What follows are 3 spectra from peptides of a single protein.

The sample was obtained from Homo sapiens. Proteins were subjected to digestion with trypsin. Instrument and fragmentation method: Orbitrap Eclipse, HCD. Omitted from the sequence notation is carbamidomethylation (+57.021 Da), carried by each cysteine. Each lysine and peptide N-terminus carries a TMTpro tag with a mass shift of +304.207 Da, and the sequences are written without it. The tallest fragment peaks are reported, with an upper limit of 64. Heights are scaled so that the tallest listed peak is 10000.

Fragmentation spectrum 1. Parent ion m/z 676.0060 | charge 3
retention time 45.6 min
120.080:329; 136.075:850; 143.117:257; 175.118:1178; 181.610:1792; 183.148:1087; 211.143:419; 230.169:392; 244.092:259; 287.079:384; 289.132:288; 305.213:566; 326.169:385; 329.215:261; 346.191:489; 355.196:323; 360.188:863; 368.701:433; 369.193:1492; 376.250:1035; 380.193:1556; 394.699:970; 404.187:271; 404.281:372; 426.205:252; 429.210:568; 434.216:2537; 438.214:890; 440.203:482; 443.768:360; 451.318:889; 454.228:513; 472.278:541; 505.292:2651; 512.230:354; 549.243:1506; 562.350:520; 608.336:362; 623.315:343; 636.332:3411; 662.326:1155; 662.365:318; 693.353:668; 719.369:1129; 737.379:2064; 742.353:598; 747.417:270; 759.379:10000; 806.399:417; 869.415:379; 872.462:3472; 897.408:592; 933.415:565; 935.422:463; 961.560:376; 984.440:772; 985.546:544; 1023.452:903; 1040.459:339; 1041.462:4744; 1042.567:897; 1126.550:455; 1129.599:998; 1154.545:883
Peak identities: {"y1": 175.118, "internal-LP-CO": 183.148, "internal-LP": 211.143, "internal-DQ": 244.092, "y2-NH3": 289.132, "cleaved tag": 305.213, "internal-PID": 326.169, "b1": 376.250, "y6++": 380.193, "y3": 434.216, "internal-PIDQ": 454.228, "b2": 505.292, "y4": 549.243, "a3": 608.336, "b3": 636.332, "y5": 662.326, "b4-H2O": 719.369, "b4": 737.379, "y6-NH3": 742.353, "y6": 759.379, "a5": 869.415, "y7": 872.462, "b5": 897.408, "b6": 984.440, "y8": 985.546, "b7-H2O": 1023.452, "b7": 1041.462, "y9": 1042.567, "a8": 1126.550, "y10": 1129.599, "b8": 1154.545}
Suggested sequence: AEMTCSGILPIDQMR
Confidence: 99%

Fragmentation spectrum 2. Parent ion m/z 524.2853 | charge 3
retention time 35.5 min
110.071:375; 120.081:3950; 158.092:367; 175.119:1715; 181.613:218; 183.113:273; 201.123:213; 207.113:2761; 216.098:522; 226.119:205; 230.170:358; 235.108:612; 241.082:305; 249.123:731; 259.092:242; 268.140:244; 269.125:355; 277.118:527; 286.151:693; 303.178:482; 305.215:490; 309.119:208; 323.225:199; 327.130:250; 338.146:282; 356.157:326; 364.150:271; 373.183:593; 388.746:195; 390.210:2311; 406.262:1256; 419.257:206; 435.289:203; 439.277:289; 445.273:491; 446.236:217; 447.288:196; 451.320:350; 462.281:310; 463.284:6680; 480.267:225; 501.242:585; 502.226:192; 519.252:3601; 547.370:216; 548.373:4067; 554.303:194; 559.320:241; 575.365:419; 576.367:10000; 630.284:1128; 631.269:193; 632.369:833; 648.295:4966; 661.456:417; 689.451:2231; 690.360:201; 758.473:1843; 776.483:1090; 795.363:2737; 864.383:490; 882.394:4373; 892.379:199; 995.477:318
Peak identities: {"imm. F": 120.081, "y1-NH3": 158.092, "y1": 175.119, "internal-LS-H2O": 183.113, "internal-LS": 201.123, "internal-SF-CO": 207.113, "internal-SQ": 216.098, "internal-SF": 235.108, "internal-EE-H2O": 241.082, "internal-FE-CO": 249.123, "internal-EE": 259.092, "internal-FE": 277.118, "y2-NH3": 286.151, "y2": 303.178, "cleaved tag": 305.215, "internal-SFE": 364.150, "y3-NH3": 373.183, "y3": 390.210, "b1": 406.262, "a2": 435.289, "b2-H2O": 445.273, "b2": 463.284, "y4-H2O": 501.242, "y4-NH3": 502.226, "y4": 519.252, "a3": 548.373, "b3": 576.367, "y5-H2O": 630.284, "y5-NH3": 631.269, "y5": 648.295, "a4": 661.456, "b4": 689.451, "b5-H2O": 758.473, "b5": 776.483, "y6": 795.363, "y7-H2O": 864.383, "y7": 882.394, "y8": 995.477}
Suggested sequence: TGLLSFEESQR
Confidence: 99%

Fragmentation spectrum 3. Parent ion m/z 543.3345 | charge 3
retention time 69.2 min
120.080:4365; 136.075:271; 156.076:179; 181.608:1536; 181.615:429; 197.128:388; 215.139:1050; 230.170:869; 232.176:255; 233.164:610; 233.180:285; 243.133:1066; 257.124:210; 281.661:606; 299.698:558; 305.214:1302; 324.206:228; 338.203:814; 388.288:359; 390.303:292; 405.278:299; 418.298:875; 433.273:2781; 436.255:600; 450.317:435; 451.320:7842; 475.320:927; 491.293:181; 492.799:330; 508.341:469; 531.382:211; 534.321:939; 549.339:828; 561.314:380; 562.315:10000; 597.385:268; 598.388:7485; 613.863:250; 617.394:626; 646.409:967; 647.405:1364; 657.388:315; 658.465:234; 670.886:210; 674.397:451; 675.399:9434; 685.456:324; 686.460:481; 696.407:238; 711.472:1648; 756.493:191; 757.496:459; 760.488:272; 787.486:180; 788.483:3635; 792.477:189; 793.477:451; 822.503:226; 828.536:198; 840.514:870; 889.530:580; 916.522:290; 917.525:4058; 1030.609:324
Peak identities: {"imm. F": 120.080, "internal-EL-CO": 215.139, "internal-EL": 243.133, "y2++": 299.698, "cleaved tag": 305.214, "a1": 405.278, "b1": 433.273, "y1": 451.320, "a2": 534.321, "b2": 562.315, "y2": 598.388, "a3": 647.405, "b3-H2O": 657.388, "b3": 675.399, "y3": 711.472, "a4": 760.488, "b4": 788.483, "y4-H2O": 822.503, "y4": 840.514, "a5": 889.530, "b5": 917.525, "b6": 1030.609}
Suggested sequence: QELLELFK
Confidence: 99%

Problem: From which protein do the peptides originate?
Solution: Large subunit GTPase 1 homolog (LSG1, Q9H089).

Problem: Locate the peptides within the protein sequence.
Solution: TGLLSFEESQR (89-99), QELLELFK (367-374), AEMTCSGILPIDQMR (451-465).

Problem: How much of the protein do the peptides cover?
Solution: Covered: 34 of 658 residues = 5%.